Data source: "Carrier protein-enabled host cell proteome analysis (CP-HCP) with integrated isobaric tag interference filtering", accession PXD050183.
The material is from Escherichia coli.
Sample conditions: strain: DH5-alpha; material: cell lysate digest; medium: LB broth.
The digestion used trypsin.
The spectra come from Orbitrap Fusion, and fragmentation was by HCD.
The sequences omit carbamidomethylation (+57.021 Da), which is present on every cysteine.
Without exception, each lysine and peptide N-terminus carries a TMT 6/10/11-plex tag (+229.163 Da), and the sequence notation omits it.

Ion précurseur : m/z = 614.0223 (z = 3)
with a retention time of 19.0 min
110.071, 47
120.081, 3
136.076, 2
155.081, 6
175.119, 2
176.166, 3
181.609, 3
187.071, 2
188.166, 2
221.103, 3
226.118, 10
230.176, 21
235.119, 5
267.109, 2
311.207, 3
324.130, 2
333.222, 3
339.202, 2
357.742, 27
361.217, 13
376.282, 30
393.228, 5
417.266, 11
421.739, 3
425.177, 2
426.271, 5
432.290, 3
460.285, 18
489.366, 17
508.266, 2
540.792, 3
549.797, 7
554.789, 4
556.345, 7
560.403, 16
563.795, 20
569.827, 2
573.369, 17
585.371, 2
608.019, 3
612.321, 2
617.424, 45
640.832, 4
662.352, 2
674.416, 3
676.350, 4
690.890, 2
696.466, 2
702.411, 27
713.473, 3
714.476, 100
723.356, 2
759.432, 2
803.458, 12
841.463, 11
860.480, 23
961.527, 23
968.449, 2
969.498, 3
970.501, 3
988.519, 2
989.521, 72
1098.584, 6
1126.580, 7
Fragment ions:
m/z 110.071: immonium H
m/z 155.081: internal PG
m/z 187.071: internal GE
m/z 226.118: internal PGA
m/z 235.119: internal HP
m/z 267.109: internal EH
m/z 324.130: internal GEH
m/z 333.222: a1
m/z 339.202: internal PGAL
m/z 357.742: y5++
m/z 361.217: b1
m/z 376.282: y1
m/z 425.177: internal TGEH
m/z 426.271: y6++
m/z 432.290: a2
m/z 460.285: b2
m/z 489.366: y2
m/z 554.789: b8-H2O++
m/z 560.403: y3
m/z 563.795: b8++
m/z 569.827: y9++
m/z 573.369: b3
m/z 608.019: p-H2O+++
m/z 612.321: b9++
m/z 617.424: y4
m/z 640.832: b10++
m/z 674.416: a4
m/z 676.350: b11++
m/z 690.890: y11++
m/z 702.411: b4
m/z 714.476: y5
m/z 803.458: b5
m/z 860.480: b6
m/z 961.527: a7
m/z 989.521: b7
m/z 1098.584: a8
m/z 1126.580: b8
Candidate peptides:
  MVLETGEHPGALK (confidence 0.99)
PTMs: only the fixed ones
Intensity explained: 83%
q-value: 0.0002
Species: Escherichia coli
Order not shown by the fragments: none